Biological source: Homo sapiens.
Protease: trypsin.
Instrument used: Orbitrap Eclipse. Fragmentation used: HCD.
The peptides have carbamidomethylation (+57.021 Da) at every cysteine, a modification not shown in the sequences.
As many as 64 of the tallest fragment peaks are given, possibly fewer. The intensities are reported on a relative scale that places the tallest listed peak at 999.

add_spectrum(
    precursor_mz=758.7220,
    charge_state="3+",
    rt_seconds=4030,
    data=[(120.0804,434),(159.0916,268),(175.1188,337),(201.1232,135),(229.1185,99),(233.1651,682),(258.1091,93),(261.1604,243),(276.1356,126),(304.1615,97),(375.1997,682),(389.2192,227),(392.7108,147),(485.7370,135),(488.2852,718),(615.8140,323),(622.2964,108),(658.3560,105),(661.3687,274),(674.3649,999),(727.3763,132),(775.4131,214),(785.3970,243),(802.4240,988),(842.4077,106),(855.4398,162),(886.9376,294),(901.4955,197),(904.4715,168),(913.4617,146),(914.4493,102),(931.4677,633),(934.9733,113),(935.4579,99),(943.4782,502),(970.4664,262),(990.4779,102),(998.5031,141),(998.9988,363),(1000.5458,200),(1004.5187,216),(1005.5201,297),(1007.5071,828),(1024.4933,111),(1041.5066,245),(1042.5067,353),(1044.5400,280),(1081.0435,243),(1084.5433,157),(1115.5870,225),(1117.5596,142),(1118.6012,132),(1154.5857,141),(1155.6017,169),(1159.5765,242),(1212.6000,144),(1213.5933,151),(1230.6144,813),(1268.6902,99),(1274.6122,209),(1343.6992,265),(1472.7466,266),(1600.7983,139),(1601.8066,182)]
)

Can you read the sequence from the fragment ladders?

Taking the precursor at m/z 758.7220 with its charge of 3+, we get a neutral mass of 2273.144 Da.

y series | from C-terminus | start H2O + H+ (19.018):
y1 175.1188: +156.1010 = R
y2 304.1615: +129.0427 = E
y3 375.1997: +71.0382 = A
y4 488.2852: +113.0855 = L/I
y5 674.3649: +186.0797 = W
y6 802.4240: +128.0591 = Q
y7 931.4677: +129.0437 = E
y8 1044.5400: +113.0723 = L/I
y9 1159.5765: +115.0365 = D
y10 1274.6122: +115.0357 = D
From the end of the y ladder to the whole peptide (MH+): 999.54 = a gap (residues unknown)

The b ions, taken from the N-terminus, build up from a proton (1.007):
b2 261.1604: +260.1531 = tentatively F + L/I, order unknown
b3 389.2192: +128.0588 = Q
b? 901.4955: +512.2763 = a gap (residues unknown)
b? 1115.5870: +214.0915 = tentatively D + V, order unknown
b? 1230.6144: +115.0274 = D
b? 1343.6992: +113.0848 = L/I
b? 1472.7466: +129.0474 = E
b? 1600.7983: +128.0517 = Q

From b 901.4955, y 1274.6122 and the neutral mass: 99.05 = V

That gives <260.1531>Q<512.2763>VDDLEQWLAER; these steps do not settle the rest. L is written for L/I.

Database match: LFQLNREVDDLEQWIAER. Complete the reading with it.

- LF: calculated 260.152, observed 260.1531
- LNRE: calculated 512.271, observed 512.2763
The whole peptide comes to 2273.144 Da, against 2273.144 measured.

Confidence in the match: confident, 99%
Peak identities: 120.0804 immonium F, 159.0916 immonium W, 175.1188 y(1), 201.1232 internal EV-CO, 229.1185 internal EV, 233.1651 a(2), 258.1091 internal EQ, 261.1604 b(2), 276.1356 internal FQ, 304.1615 y(2), 375.1997 y(3), 389.2192 b(3), 392.7108 y(6)-H2O²⁺, 488.2852 y(4), 615.8140 b(10)²⁺, 674.3649 y(5), 785.3970 y(6)-NH3, 802.4240 y(6), 886.9376 y(14)²⁺, 901.4955 b(7), 913.4617 y(7)-H2O, 914.4493 y(7)-NH3, 931.4677 y(7), 934.9733 y(15)-NH3²⁺, 943.4782 y(15)²⁺, 998.5031 y(16)-H2O²⁺, 998.9988 y(16)-NH3²⁺, 1007.5071 y(16)²⁺, 1044.5400 y(8), 1081.0435 y(17)²⁺, 1115.5870 b(9), 1159.5765 y(9), 1212.6000 b(10)-H2O, 1213.5933 b(10)-NH3, 1230.6144 b(10), 1274.6122 y(10), 1343.6992 b(11), 1472.7466 b(12), 1600.7983 b(13), 1601.8066 b(13) 13C
Another precursor seems to contribute: EPLRMDLADLLTQNPELFR [z=3] - 661.3687 y(5), 775.4131 y(6), 855.4398 b(7), 1004.5187 y(8), 1041.5066 b(9), 1154.5857 b(10)